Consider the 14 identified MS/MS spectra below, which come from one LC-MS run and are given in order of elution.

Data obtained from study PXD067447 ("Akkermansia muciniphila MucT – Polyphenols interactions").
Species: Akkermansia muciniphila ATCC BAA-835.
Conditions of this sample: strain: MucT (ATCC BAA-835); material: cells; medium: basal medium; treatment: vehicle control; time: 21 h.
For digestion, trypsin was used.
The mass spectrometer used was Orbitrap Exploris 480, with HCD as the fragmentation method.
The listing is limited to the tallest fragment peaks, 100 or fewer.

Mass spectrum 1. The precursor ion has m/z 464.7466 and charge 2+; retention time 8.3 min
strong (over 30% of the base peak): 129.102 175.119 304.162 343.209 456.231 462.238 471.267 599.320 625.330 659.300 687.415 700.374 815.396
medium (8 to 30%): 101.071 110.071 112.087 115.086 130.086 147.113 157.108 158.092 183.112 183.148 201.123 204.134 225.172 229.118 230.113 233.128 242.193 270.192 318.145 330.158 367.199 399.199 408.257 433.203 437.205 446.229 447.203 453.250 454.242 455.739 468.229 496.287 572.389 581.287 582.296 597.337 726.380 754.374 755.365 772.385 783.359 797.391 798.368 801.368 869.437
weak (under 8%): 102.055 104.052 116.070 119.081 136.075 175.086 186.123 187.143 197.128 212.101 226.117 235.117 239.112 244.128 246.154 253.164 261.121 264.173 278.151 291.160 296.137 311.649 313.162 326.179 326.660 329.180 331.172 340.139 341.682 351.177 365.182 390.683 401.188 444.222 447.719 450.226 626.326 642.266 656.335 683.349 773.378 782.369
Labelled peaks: 175.119 y1, 246.154 y2, 343.209 y3, 471.267 y4, 599.320 y5, 700.374 y6, 815.396 y7, 229.118 b2, 754.374 b7, 157.108 y1-H2O, 158.092 y1-NH3, 326.179 y3-NH3, 454.242 y4-NH3, 582.296 y5-NH3, 341.682 y6-H2O²⁺, 797.391 y7-H2O, 798.368 y7-NH3, 399.199 y7-H2O²⁺, 201.123 a2, 726.380 a7, 455.739 p-H2O²⁺, 456.231 p-NH3²⁺, 101.071 imm. Q, 112.087 imm. R-NH3
What it could be: {"LDTQQPAR": 0.99}
Modifications: none | Source protein: NADH-quinone oxidoreductase subunit B (nuoB, B2UPT6)
Probably mixed in: RIPEEER, 2+, precursor 464.75. Ions: 270.192 b2, 304.162 y2, 433.203 y3, 496.287 b4, 625.330 b5, 659.300 y5, 772.385 y6

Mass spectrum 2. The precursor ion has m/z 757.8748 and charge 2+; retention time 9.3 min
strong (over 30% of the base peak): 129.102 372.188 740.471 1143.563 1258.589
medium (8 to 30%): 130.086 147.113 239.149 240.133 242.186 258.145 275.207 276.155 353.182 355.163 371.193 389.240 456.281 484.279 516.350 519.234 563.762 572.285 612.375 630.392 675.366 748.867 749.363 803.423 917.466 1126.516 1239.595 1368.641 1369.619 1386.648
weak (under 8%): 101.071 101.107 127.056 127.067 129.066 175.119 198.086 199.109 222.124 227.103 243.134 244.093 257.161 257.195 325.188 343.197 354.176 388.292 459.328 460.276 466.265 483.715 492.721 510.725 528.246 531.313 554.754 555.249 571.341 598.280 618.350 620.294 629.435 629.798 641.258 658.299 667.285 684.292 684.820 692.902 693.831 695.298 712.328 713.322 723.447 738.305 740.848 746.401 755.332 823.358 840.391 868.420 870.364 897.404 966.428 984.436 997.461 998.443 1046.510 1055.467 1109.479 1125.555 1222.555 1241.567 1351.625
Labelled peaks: 147.113 y1, 276.155 y2, 389.240 y3, 460.276 y4, 531.313 y5, 618.350 y6, 675.366 y7, 746.401 y8, 803.423 y9, 917.466 y10, 1046.510 y11, 1143.563 y12, 572.285 y12²⁺, 1258.589 y13, 629.798 y13²⁺, 1386.648 y14, 693.831 y14²⁺, 257.161 b2, 372.188 b3, 598.280 b5, 712.328 b6, 840.391 b8, 897.404 b9, 984.436 b10, 492.721 b10²⁺, 1055.467 b11, 528.246 b11²⁺, 1126.516 b12, 563.762 b12²⁺, 1239.595 b13, 620.294 b13²⁺, 1368.641 b14, 684.820 b14²⁺, 129.102 y1-H2O, 130.086 y1-NH3, 258.145 y2-H2O, 1125.555 y12-H2O, 1241.567 y13-NH3, 1369.619 y14-NH3, 239.149 b2-H2O, 240.133 b2-NH3, 354.176 b3-H2O, 355.163 b3-NH3, 695.298 b6-NH3, 823.358 b8-NH3, 966.428 b10-H2O, 483.715 b10-H2O²⁺, 519.234 b11-H2O²⁺, 1109.479 b12-NH3, 554.754 b12-H2O²⁺, 555.249 b12-NH3²⁺, 1351.625 b14-NH3, 101.107 a1, 748.867 p-H2O²⁺, 749.363 p-NH3²⁺, 129.066 internal GA, 199.109 internal PE-CO, 227.103 internal PE, 243.134 internal LE, 244.093 internal QD, 343.197 internal SAAL, 101.071 imm. Q
What it could be: {"KQDPENGAGSAALEK": 0.99}
Modifications: none | Source protein: Uncharacterized protein (Amuc_1473, B2UL22)

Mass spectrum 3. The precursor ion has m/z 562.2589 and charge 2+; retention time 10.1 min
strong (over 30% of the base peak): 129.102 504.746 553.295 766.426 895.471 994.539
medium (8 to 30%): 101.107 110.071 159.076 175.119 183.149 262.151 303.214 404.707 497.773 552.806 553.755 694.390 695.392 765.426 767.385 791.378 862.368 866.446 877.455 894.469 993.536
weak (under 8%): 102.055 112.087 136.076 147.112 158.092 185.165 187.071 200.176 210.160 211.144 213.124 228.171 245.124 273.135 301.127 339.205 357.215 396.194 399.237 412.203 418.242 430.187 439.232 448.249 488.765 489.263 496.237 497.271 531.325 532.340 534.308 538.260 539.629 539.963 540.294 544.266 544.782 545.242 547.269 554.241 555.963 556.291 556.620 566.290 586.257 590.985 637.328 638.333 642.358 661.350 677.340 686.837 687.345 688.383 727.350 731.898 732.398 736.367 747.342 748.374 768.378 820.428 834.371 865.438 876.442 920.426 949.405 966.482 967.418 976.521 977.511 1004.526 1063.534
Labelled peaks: 175.119 y1, 262.151 y2, 538.260 y4, 404.707 y6²⁺, 504.746 y8²⁺, 187.071 b2, 586.257 b5, 862.368 b7, 949.405 b8, 158.092 y1-NH3, 245.124 y2-NH3, 677.340 y5-NH3, 791.378 y6-NH3, 396.194 y6-NH3²⁺, 920.426 y7-NH3, 496.237 y8-NH3²⁺, 159.076 a2, 834.371 a7, 102.055 imm. E, 112.087 imm. R-NH3
What it could be: {"DAENRFESR": 0.99}
Modifications: none | Source protein: Ribonuclease 3 (rnc, B2UPF8)
Probably mixed in: KVEAYLDRK, 2+, precursor 561.32. Ions: 147.112 y1, 228.171 b2, 303.214 y2, 357.215 b3, 418.242 y3, 531.325 y4, 694.390 y5, 765.426 y6, 894.469 y7, 993.536 y8

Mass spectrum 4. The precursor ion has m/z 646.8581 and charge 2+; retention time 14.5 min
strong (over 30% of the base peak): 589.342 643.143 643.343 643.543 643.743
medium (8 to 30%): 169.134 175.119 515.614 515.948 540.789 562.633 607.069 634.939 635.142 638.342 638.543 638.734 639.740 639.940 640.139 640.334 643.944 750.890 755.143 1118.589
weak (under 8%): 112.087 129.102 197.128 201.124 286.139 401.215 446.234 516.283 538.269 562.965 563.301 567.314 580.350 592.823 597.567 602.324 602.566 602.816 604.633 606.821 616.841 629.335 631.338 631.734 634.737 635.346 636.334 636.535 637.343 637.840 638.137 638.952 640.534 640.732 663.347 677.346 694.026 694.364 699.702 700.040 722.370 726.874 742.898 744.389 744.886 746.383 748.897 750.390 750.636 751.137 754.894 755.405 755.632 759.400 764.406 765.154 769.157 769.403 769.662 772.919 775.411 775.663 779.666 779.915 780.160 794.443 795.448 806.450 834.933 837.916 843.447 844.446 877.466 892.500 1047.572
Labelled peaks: 175.119 y1, 401.215 y3, 538.269 y4, 694.364 y5, 589.342 y10²⁺, 286.139 b3, 892.500 b8, 1118.589 b10, 677.346 y5-NH3, 877.466 y7-NH3, 1047.572 y9-NH3, 201.124 a2, 637.840 p-H2O²⁺, 638.342 p-NH3²⁺, 112.087 imm. R-NH3
What it could be: {"DLGLTVRHPER": 0.90}
Modifications: none | Source protein: 3-isopropylmalate dehydratase large subunit (leuC, B2UPW8)

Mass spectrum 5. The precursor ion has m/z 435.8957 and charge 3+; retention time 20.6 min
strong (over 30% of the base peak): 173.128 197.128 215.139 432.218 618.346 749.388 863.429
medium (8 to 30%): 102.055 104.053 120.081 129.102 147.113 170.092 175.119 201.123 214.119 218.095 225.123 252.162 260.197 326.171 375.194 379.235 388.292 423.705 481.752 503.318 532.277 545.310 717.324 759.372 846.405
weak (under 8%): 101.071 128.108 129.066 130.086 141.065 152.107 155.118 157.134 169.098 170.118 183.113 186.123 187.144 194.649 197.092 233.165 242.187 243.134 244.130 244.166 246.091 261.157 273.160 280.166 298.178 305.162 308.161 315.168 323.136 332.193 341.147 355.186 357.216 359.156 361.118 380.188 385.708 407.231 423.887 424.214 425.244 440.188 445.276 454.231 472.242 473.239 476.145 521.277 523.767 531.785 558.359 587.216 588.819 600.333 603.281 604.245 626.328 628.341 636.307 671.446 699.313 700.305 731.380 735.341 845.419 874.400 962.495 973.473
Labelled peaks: 147.113 y1, 260.197 y2, 388.292 y3, 194.649 y3²⁺, 503.318 y4, 252.162 y4²⁺, 618.346 y5, 749.388 y6, 375.194 y6²⁺, 863.429 y7, 432.218 y7²⁺, 962.495 y8, 481.752 y8²⁺, 532.277 y9²⁺, 355.186 y9³⁺, 588.819 y10²⁺, 243.134 b2, 129.102 y1-H2O, 130.086 y1-NH3, 242.187 y2-H2O, 600.333 y5-H2O, 731.380 y6-H2O, 845.419 y7-H2O, 846.405 y7-NH3, 423.705 y7-NH3²⁺, 473.239 y8-NH3²⁺, 523.767 y9-NH3²⁺, 225.123 b2-H2O, 326.171 b3-H2O, 425.244 b4-H2O, 102.055 a1, 215.139 a2, 173.128 internal TV-CO, 183.113 internal TV-H2O, 186.123 internal VN-CO, 201.123 internal TV, 214.119 internal VN, 218.095 internal NM-CO, 244.130 internal DK, 246.091 internal NM, 315.168 internal TVN, 359.156 internal DDK, 361.118 internal NMD, 472.242 internal DDKL, 476.145 internal NMDD, 104.053 imm. M
What it could be: {"ELTVNMDDKLK": 0.99}
Modifications: none | Source protein: Non-specific serine/threonine protein kinase (Amuc_1769, B2UMN1)

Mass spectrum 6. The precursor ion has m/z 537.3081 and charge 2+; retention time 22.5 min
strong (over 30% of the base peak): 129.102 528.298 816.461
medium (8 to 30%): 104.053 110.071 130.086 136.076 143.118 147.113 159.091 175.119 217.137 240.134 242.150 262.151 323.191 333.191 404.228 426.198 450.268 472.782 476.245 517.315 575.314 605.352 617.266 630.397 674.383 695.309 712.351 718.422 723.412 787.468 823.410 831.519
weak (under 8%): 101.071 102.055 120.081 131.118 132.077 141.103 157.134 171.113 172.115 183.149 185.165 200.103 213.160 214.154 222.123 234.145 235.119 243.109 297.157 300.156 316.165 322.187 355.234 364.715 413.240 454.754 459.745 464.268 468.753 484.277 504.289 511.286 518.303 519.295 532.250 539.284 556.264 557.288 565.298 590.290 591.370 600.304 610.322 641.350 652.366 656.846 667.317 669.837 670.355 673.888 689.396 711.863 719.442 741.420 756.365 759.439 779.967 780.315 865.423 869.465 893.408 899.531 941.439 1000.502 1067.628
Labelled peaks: 147.113 y1, 333.191 y2, 404.228 y3, 517.315 y4, 630.397 y5, 759.439 y6, 816.461 y7, 472.782 y8²⁺, 557.288 b5, 741.420 b7, 129.102 y1-H2O, 130.086 y1-NH3, 316.165 y2-NH3, 464.268 y8-NH3²⁺, 240.134 b2-H2O, 297.157 b3-H2O, 426.198 b4-H2O, 539.284 b5-H2O, 652.366 b6-H2O, 723.412 b7-H2O, 102.055 a1, 528.298 p-H2O²⁺, 300.156 internal GEI, 413.240 internal GEIL, 159.091 imm. W
What it could be: {"EKGEILAWK": 0.90}
Modifications: none | Source protein: Uncharacterized protein (Amuc_0743, B2UQ44)

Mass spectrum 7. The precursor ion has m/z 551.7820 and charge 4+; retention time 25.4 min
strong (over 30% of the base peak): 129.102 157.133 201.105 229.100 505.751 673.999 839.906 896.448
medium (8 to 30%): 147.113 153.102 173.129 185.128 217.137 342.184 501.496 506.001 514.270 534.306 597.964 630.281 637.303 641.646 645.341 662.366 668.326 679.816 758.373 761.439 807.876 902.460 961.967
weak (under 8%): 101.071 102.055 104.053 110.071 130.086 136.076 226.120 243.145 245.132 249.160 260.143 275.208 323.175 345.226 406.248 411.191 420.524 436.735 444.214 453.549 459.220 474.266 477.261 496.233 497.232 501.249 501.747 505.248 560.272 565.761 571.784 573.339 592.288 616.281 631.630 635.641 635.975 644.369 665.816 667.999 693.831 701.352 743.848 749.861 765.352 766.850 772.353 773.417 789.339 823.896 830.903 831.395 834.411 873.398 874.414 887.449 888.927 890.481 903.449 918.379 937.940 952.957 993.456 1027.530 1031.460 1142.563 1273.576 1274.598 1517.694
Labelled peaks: 147.113 y1, 275.208 y2, 406.248 y3, 534.306 y5, 662.366 y6, 761.439 y7, 890.481 y8, 1027.530 y9, 514.270 y9²⁺, 1142.563 y10, 571.784 y10²⁺, 637.303 y11²⁺, 701.352 y12²⁺, 758.373 y13²⁺, 839.906 y14²⁺, 560.272 y14³⁺, 896.448 y15²⁺, 597.964 y15³⁺, 961.967 y16²⁺, 641.646 y16³⁺, 673.999 y17³⁺, 505.751 y17⁴⁺, 185.128 b2, 129.102 y1-H2O, 130.086 y1-NH3, 645.341 y6-NH3, 323.175 y6-NH3²⁺, 436.735 y8-H2O²⁺, 749.861 y13-NH3²⁺, 830.903 y14-H2O²⁺, 831.395 y14-NH3²⁺, 887.449 y15-H2O²⁺, 952.957 y16-H2O²⁺, 157.133 a2, 201.105 internal PM-CO, 217.137 internal MI-CO, 229.100 internal PM, 243.145 internal NK, 245.132 internal MI, 260.143 internal KM, 342.184 internal IPM, 505.248 internal PMIY, 101.071 imm. Q, 102.055 imm. E, 104.053 imm. M, 110.071 imm. H, 136.076 imm. Y, 506.001 y17⁴⁺ isotope
What it could be: {"AIPMIYNKMDHEVQGAMKK": 0.99}
Modifications: none | Source protein: Peptidase M16 domain protein (Amuc_0576, B2UPD6)
Probably mixed in: SLEEAVELGR, 2+, precursor 551.79. Ions: 345.226 y3, 474.266 y4, 573.339 y5, 644.369 y6, 773.417 y7, 902.460 y8

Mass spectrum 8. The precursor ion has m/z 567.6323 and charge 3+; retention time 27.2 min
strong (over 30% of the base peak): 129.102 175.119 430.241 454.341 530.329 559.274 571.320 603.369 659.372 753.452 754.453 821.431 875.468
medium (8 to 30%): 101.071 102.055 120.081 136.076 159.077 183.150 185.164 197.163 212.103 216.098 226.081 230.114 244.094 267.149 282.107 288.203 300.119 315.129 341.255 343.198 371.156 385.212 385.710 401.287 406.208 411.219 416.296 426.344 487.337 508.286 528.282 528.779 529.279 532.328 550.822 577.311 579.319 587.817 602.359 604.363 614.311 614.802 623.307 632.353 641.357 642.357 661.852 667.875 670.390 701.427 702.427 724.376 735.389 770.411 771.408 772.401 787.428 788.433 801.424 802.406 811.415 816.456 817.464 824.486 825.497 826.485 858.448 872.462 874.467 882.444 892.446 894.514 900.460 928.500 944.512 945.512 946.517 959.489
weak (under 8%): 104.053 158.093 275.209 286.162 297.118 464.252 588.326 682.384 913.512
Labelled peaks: 175.119 y1, 571.320 y5, 286.162 y5²⁺, 670.390 y6, 801.424 y7, 872.462 y8, 959.489 y9, 508.286 b5, 579.319 b6, 900.460 b9, 614.311 b12²⁺, 158.093 y1-NH3, 724.376 b7-H2O, 811.415 b8-H2O, 406.208 b8-H2O²⁺, 882.444 b9-H2O, 102.055 imm. E, 104.053 imm. M, 136.076 imm. Y
What it could be: {"HATVVAYSAMVPEAVR": 0.99}
Modifications: none | Source protein: Transketolase central region (Amuc_0886, B2UQI4)
Probably mixed in: KIVLPSDASQEELLR, 3+, precursor 566.65. Ions: 288.203 y2, 341.255 b3, 401.287 y3, 454.341 b4, 530.329 y4, 659.372 y5, 753.452 b7, 787.428 y6, 824.486 b8

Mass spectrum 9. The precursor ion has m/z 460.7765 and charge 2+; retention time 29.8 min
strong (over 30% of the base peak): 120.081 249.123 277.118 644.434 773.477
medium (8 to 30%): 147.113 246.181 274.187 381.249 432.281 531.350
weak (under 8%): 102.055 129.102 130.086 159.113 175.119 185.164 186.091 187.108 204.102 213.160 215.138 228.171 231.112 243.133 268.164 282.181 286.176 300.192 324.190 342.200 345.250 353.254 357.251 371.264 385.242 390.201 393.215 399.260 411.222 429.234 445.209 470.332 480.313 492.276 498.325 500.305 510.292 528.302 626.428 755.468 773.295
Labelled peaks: 147.113 y1, 246.181 y2, 345.250 y3, 432.281 y4, 531.350 y5, 644.434 y6, 773.477 y7, 277.118 b2, 390.201 b3, 129.102 y1-H2O, 130.086 y1-NH3, 228.171 y2-H2O, 626.428 y6-H2O, 755.468 y7-H2O, 249.123 a2, 159.113 internal VS-CO, 185.164 internal LV-CO, 187.108 internal VS, 213.160 internal LV, 215.138 internal EL-CO, 243.133 internal EL, 268.164 internal VSV-H2O, 282.181 internal LVS-H2O, 286.176 internal VSV, 300.192 internal LVS, 324.190 internal ELV-H2O, 342.200 internal ELV, 385.242 internal VSVV, 399.260 internal LVSV, 429.234 internal ELVS, 102.055 imm. E, 120.081 imm. F
What it could be: {"FELVSVVK": 0.99}
Modifications: none | Source protein: Uncharacterized protein (Amuc_1099, B2UR40)

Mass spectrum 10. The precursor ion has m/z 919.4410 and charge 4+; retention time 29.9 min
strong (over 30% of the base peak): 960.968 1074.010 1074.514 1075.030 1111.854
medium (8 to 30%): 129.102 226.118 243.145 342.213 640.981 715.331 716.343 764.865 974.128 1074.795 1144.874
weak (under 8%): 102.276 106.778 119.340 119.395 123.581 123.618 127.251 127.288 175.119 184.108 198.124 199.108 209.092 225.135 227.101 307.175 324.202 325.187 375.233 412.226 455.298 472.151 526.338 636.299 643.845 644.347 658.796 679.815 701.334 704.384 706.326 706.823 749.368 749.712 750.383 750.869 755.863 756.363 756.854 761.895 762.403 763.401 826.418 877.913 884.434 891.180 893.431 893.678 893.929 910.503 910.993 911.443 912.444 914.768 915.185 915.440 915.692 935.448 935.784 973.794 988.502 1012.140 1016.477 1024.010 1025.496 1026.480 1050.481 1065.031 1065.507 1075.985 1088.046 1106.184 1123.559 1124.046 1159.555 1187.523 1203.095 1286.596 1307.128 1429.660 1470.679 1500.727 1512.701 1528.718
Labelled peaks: 175.119 y1, 375.233 y3, 412.226 y6²⁺, 704.384 y12²⁺, 761.895 y13²⁺, 826.418 y14²⁺, 912.444 y16²⁺, 960.968 y17²⁺, 640.981 y17³⁺, 1025.496 y18²⁺, 1074.010 y19²⁺, 716.343 y19³⁺, 1123.559 y20²⁺, 749.368 y20³⁺, 935.448 y25³⁺, 973.794 y26³⁺, 1012.140 y27³⁺, 1050.481 y28³⁺, 1111.854 y30³⁺, 1144.874 y31³⁺, 243.145 b2, 342.213 b3, 455.298 b4, 526.338 b5, 636.299 b11²⁺, 679.815 b12²⁺, 1429.660 b13, 715.331 b13²⁺, 1528.718 b14, 764.865 b14²⁺, 877.913 b16²⁺, 1016.477 y18-H2O²⁺, 1065.507 y19-NH3²⁺, 225.135 b2-H2O, 226.118 b2-NH3, 324.202 b3-H2O, 325.187 b3-NH3, 706.326 b13-H2O²⁺, 706.823 b13-NH3²⁺, 755.863 b14-H2O²⁺, 756.363 b14-NH3²⁺, 1500.727 a14, 915.185 p-NH3⁴⁺, 199.108 internal PE-CO, 209.092 internal PE-H2O, 227.101 internal PE, 762.403 y13²⁺ isotope, 915.440 p-NH3⁴⁺ isotope, 915.692 p-NH3⁴⁺ 2nd isotope, 935.784 y25³⁺ isotope, 974.128 y26³⁺ isotope, 1074.514 y19²⁺ isotope
What it could be: {"NKVLADDDRDESAVPEPGDEDLLASAEYRELSR": 0.99}
Modifications: none | Source protein: Chromosome partition protein Smc (Amuc_0706, B2UQ08)

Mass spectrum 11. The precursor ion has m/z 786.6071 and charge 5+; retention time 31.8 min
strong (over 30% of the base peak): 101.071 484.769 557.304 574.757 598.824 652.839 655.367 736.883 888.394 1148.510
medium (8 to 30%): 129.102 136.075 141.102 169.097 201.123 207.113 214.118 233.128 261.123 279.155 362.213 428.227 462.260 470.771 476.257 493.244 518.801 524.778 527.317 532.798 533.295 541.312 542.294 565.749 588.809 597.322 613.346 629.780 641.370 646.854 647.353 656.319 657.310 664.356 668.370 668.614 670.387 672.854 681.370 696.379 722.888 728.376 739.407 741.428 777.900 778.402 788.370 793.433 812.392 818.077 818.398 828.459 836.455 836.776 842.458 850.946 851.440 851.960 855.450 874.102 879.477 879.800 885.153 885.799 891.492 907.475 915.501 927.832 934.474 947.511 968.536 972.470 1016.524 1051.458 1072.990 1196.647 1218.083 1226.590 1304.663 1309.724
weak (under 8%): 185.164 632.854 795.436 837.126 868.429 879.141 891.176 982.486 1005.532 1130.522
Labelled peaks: 493.244 y4, 888.394 y7, 1051.458 y8, 1148.510 y9, 574.757 y9²⁺, 1226.590 y21²⁺, 874.102 y23³⁺, 613.346 b5, 855.450 b7, 428.227 b7²⁺, 968.536 b8, 484.769 b8²⁺, 541.312 b9²⁺, 1196.647 b10, 598.824 b10²⁺, 1309.724 b11, 655.367 b11²⁺, 739.407 b13²⁺, 597.322 b17³⁺, 842.458 b23³⁺, 885.153 b24³⁺, 927.832 b25³⁺, 129.102 y1-H2O, 565.749 y9-H2O²⁺, 629.780 y10-H2O²⁺, 1218.083 y21-NH3²⁺, 476.257 b8-NH3²⁺, 532.798 b9-NH3²⁺, 646.854 b11-NH3²⁺, 836.455 b16-NH3²⁺, 207.113 a2, 141.102 internal PA-CO, 169.097 internal PA, 201.123 internal VT, 233.128 internal PY-CO, 261.123 internal PY, 101.071 imm. Q, 136.075 imm. Y, 533.295 b9-NH3²⁺ isotope, 647.353 b11-NH3²⁺ isotope
What it could be: {"SFKHLNQLLDLPAPGGTHRIEVTQQPYTMYMSQK": 0.90}
Modifications: none | Source protein: Trypsin-like protein serine protease typically periplasmic contain C-terminal PDZ domain-like protein (Amuc_0670, B2UPX2)

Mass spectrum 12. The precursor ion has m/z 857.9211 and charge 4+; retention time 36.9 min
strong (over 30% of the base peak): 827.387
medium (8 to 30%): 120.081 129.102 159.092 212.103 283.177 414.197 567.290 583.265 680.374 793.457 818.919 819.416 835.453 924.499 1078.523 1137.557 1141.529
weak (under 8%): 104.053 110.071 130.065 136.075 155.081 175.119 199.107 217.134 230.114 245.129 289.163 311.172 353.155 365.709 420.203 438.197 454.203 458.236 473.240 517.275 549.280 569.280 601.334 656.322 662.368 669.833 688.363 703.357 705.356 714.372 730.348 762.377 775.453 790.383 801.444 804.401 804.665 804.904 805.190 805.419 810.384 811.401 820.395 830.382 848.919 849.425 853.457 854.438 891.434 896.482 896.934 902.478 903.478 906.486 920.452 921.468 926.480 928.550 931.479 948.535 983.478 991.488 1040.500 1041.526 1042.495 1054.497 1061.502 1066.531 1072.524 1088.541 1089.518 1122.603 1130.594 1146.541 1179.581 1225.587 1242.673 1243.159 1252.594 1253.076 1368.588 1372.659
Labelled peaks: 175.119 y1, 289.163 y2, 517.275 y4, 703.357 y5, 790.383 y6, 891.434 y7, 1054.497 y8, 1141.529 y9, 896.934 y16²⁺, 853.457 b7, 669.833 b12²⁺, 705.356 b13²⁺, 762.377 b14²⁺, 818.919 b15²⁺, 931.479 b18²⁺, 835.453 b7-H2O, 948.535 b8-H2O, 1179.581 b23-NH3²⁺, 136.075 imm. Y, 159.092 imm. W, 819.416 b15²⁺ isotope
What it could be: {"NDKRPEILGAEDANLPAGPDTISYTSWLDNR": 0.90}
Modifications: none | Source protein: Prepilin-type N-terminal cleavage/methylation domain-containing protein (Amuc_0563, B2UPC3)
Probably mixed in: SQHTLIIMPTWNDEKNGPDNPGGVPFYGMGR, 4+, precursor 857.91. Ions: 353.155 b3, 420.203 y4, 454.203 b4, 567.290 b5, 583.265 y5, 680.374 b6, 793.457 b7, 827.387 y7, 924.499 b8, 983.478 y9, 1040.500 y10, 1122.603 b10, 1137.557 y11

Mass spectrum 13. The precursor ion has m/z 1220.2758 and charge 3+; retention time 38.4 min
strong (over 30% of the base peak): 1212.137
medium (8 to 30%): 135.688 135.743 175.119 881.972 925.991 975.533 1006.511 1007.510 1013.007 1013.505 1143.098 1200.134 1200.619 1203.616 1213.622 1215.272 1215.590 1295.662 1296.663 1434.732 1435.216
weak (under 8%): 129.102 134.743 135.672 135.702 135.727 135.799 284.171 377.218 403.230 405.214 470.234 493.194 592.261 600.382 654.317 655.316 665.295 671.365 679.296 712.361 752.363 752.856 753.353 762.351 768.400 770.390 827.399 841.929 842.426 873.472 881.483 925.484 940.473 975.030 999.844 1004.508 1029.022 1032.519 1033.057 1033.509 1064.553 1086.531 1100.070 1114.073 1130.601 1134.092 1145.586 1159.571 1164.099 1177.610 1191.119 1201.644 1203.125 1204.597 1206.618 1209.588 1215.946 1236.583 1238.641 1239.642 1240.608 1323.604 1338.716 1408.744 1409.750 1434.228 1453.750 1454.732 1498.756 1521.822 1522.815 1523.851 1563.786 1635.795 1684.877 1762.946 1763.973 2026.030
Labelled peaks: 175.119 y1, 403.230 y3, 655.316 y5, 768.400 y6, 881.483 y7, 671.365 y11²⁺, 841.929 y14²⁺, 1013.007 y18²⁺, 405.214 b4, 665.295 b6, 1203.616 y22-H2O²⁺, 377.218 a4, 842.426 y14²⁺ isotope
What it could be: {"ALGYMEKPCEIAQSIPASSPEDFNAKLLHDLDR": 0.90}
Modifications: none | Source protein: Methylmalonyl-CoA mutase (Amuc_1984, B2UNS9)

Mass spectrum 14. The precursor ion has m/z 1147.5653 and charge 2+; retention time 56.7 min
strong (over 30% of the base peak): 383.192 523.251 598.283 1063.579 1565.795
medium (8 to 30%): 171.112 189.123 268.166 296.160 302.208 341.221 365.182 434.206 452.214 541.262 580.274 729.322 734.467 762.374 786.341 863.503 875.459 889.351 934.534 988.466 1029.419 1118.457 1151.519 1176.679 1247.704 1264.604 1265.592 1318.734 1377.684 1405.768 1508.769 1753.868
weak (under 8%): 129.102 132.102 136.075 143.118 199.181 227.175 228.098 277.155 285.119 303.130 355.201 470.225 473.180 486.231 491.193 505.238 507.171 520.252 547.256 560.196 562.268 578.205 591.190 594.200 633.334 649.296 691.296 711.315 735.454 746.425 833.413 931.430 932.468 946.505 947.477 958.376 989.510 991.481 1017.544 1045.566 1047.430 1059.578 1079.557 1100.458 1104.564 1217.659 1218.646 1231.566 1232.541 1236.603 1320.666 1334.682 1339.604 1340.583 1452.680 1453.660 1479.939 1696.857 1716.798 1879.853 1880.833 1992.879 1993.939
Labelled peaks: 132.102 y1, 189.123 y2, 302.208 y3, 734.467 y6, 863.503 y7, 934.534 y8, 1063.579 y9, 1176.679 y10, 1247.704 y11, 1318.734 y12, 1405.768 y13, 1508.769 y14, 1565.795 y15, 1696.857 y16, 1753.868 y17, 296.160 b3, 383.192 b4, 470.225 b5, 541.262 b6, 598.283 b7, 729.322 b8, 786.341 b9, 889.351 b10, 1047.430 b12, 1118.457 b13, 1231.566 b14, 1716.798 b18, 1879.853 b19, 1992.879 b20, 171.112 y2-H2O, 1045.566 y9-H2O, 947.477 y19-H2O²⁺, 991.481 y20-NH3²⁺, 365.182 b4-H2O, 452.214 b5-H2O, 523.251 b6-H2O, 580.274 b7-H2O, 711.315 b8-H2O, 958.376 b11-H2O, 1029.419 b12-H2O, 1100.458 b13-H2O, 931.430 b19-H2O²⁺, 988.466 b20-NH3²⁺, 268.166 a3, 199.181 internal LL-CO, 227.175 internal LL, 277.155 internal YL, 303.130 internal SSAG, 486.231 internal EAER, 520.252 internal AERY, 136.075 imm. Y
What it could be: {"[Gln->pyro-Glu]-QAISSAGMGCSAAIEAERYLLGL": 0.99}
Modifications: cyclisation to pyroglutamate on the N-terminus | Source protein: Thioredoxin reductase (Amuc_1269, B2URK9)